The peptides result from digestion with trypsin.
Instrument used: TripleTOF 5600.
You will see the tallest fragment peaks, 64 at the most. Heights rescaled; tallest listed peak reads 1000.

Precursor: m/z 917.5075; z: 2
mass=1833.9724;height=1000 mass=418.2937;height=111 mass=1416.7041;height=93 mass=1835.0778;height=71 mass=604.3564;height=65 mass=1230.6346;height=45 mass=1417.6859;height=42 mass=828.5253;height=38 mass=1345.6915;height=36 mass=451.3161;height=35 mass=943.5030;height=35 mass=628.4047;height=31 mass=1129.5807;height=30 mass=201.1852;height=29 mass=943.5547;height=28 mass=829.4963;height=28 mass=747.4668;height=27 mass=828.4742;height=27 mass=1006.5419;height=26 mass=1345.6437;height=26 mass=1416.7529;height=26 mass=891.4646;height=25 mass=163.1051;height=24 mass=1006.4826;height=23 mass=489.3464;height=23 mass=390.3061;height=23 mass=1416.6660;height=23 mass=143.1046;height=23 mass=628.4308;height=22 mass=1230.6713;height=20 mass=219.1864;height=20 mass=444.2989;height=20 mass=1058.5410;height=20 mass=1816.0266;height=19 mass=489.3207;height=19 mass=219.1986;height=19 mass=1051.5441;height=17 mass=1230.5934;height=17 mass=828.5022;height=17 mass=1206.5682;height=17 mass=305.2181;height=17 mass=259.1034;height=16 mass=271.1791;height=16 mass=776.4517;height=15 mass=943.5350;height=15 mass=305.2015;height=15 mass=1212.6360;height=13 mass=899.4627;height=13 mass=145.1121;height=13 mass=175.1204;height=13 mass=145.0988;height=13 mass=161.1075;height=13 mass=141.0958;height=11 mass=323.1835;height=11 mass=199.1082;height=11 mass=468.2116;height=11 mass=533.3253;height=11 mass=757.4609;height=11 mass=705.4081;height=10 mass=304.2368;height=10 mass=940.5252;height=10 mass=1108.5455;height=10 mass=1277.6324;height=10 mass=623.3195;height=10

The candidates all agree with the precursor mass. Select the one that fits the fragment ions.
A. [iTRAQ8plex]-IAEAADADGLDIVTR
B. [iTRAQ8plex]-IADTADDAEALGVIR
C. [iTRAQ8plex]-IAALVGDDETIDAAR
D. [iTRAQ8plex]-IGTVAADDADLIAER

[iTRAQ8plex]-IADTADDAEALGVIR, listed as B. Matched b and y fragment ions: 4 for A, 19 for B, 4 for C and 3 for D.

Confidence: 99%
Ion assignments: y1 175.1204, y4 444.2989, y6 628.4047, y7 757.4609, y8 828.5022, y9 943.5350, y10 1058.5410, y11 1129.5807, y12 1230.6346, y13 1345.6437, y14 1416.7041, b1 418.2937, b3 604.3564, b4 705.4081, b5 776.4517, b6 891.4646, b7 1006.4826, b9 1206.5682, b10 1277.6324, y2-17 271.1791, y12-18 1212.6360, a1 390.3061